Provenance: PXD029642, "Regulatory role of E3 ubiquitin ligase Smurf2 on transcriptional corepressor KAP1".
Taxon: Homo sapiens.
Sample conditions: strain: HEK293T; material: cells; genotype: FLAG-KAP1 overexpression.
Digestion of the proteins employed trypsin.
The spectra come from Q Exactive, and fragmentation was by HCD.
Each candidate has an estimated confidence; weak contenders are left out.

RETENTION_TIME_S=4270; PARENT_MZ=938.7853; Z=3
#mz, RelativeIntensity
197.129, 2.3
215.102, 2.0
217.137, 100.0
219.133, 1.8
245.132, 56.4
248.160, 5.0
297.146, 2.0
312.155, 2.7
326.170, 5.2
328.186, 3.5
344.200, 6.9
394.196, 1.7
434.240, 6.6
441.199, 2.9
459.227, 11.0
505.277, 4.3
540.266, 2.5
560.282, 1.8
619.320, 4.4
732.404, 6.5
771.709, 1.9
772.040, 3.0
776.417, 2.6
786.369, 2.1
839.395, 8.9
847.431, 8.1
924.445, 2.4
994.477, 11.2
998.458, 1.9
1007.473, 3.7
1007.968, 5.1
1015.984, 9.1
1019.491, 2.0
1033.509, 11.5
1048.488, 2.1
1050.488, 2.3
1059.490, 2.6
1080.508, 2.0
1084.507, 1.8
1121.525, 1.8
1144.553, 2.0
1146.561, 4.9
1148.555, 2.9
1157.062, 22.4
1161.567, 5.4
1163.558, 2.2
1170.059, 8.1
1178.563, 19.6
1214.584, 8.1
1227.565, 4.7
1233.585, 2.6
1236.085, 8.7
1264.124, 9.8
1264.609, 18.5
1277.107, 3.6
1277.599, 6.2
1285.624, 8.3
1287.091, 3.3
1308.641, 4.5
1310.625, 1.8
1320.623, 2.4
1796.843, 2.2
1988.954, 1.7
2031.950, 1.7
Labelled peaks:
y2	248.160
y3	434.240
y4	505.277
y5	619.320
y6	732.404
y7	847.431
y8	1033.509
y9	1161.567
y10	1308.641
y14	1796.843
y16^2+	1015.984
y17^2+	1080.508
y19^2+	1178.563
y20^2+	1236.085
b2	245.132
b3	344.200
b4	459.227
y9-NH3	1144.553
y16-NH3^2+	1007.473
y18-NH3^2+	1121.525
y19-NH3^2+	1170.059
y20-NH3^2+	1227.565
y21-NH3^2+	1277.107
a2	217.137
int(PV)	197.129
int(VD)	215.102
int(VDP)	312.155
int(PVE)	326.170
int(IVD)	328.186
int(DPVE)	441.199
int(PVEPH)	560.282
y16-NH3^2+ 13C	1007.968
y21-NH3^2+ 13C	1277.599
Peptide: MIVDPVEPHGEMK(carb)FQWDLNAWTK (90%)
Theoretical neutral mass: 2813.3305 Da | Error: +1.3 ppm | Intensity explained: 70% | Bonds covered: 15 of 22 | From protein: Transcription intermediary factor 1-beta (TRIM28, Q13263) | Taxon: Homo sapiens | Order not fixed by the main ion series: M1-I2, P5-V6, P8-H9, G10-K13, T22-K23